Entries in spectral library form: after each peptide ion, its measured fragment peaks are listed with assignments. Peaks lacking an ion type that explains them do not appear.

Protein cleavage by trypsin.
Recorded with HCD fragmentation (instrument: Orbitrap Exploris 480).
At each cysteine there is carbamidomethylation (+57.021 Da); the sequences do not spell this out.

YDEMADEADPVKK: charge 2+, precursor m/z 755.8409
129.10	37 (y1-18)
136.08	71 (immonium Y)
147.11	22 (y1)
245.08	19 (int. DE)
251.10	29 (a2)
275.21	22 (y2)
279.10	71 (b2)
325.22	13 (int. PVK)
408.14	85 (b3)
471.33	83 (y4)
539.18	12 (b4)
607.79	15 (y11-18^2)
616.79	20 (y11^2)
657.39	22 (y6)
674.31	18 (y12^2)
786.44	28 (y7)
901.46	66 (y8)
972.50	100 (y9)
1103.54	48 (y10)
1232.58	25 (y11)
1347.61	15 (y12)
Certainty: 0.99

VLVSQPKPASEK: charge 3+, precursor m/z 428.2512
101.07	30 (immonium Q)
129.10	33 (y1-18)
130.09	11 (y1-17)
147.11	21 (y1)
159.11	5 (int. VS-28)
185.16	100 (a2)
187.11	5 (int. VS)
213.16	39 (b2)
216.10	14 (int. SQ)
226.15	13 (int. PK)
363.19	4 (y3)
378.72	12 (y7^2)
433.74	11 (y8-18^2)
434.23	17 (y8-17^2)
486.26	40 (y9^2)
526.79	7 (y10-18^2)
527.28	4 (y10-17^2)
531.28	25 (y5)
535.80	80 (y10^2)
592.34	42 (y11^2)
610.32	6 (int. PKPASE)
738.42	5 (y7-18)
756.43	73 (y7)
867.46	5 (y8-17)
971.51	16 (y9)
Certainty: 0.99

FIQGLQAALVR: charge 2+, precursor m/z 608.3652
101.07	36 (immonium Q)
120.08	63 (immonium F)
157.13	13 (int. AL-28)
175.12	25 (y1)
185.13	16 (int. AL)
186.09	17 (int. QG)
233.16	89 (a2)
261.16	23 (b2)
299.17	11 (int. IQG)
387.27	9 (y3)
389.22	9 (b3)
458.31	19 (y4)
478.29	10 (y9^2)
529.35	30 (y5)
657.40	43 (y6)
770.49	17 (y7)
827.51	100 (y8)
938.54	19 (y9-17)
955.57	94 (y9)
Certainty: 0.99

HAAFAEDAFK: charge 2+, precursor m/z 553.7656
102.06	18 (immonium E)
110.07	100 (immonium H)
120.08	65 (immonium F)
129.10	80 (y1-18)
130.09	30 (y1-17)
147.11	59 (y1)
181.11	31 (a2)
209.10	62 (b2)
742.31	20 (b7)
813.36	22 (b8)
898.43	48 (y8)
969.47	32 (y9)
Certainty: 0.99